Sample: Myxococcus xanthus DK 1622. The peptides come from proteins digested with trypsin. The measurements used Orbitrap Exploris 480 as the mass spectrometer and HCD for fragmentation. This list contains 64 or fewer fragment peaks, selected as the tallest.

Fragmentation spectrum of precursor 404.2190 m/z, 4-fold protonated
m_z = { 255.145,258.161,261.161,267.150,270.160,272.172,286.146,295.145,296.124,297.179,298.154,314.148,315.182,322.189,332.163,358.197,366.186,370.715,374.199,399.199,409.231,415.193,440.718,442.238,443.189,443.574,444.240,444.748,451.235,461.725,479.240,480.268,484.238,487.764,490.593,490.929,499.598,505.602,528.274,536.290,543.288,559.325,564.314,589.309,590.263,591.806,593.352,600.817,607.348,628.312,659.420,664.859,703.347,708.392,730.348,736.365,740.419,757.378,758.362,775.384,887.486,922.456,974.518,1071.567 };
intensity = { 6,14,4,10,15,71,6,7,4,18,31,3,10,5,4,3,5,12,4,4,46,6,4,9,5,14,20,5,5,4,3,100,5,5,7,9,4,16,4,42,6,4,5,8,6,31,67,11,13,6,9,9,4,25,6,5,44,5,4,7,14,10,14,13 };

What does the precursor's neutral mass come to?
Result 1612.847 Da; calc: (m/z − 1.00728) × 4.

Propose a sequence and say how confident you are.
VWKEPSFFLAHPR
Confidence in the match: 0.99

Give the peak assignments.
y2-NH3 at 255.145, a2 at 258.161, FL internal at 261.161, FF-CO internal at 267.150, y2 at 272.172, FF internal at 295.145, y5 2+ at 297.179, PSF-H2O internal at 314.148, WK internal at 315.182, LAH internal at 322.189, PSF internal at 332.163, y6 2+ at 370.715, y3 at 409.231, y11 3+ at 443.574, y4 at 480.268, y8 2+ at 487.764, y12 3+ at 505.602, y9 2+ at 536.290, b4 at 543.288, y10-H2O 2+ at 591.806, y5 at 593.352, y10 2+ at 600.817, y11 2+ at 664.859, y6 at 740.419, y7 at 887.486, y8 at 974.518, y9 at 1071.567

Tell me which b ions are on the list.
b4.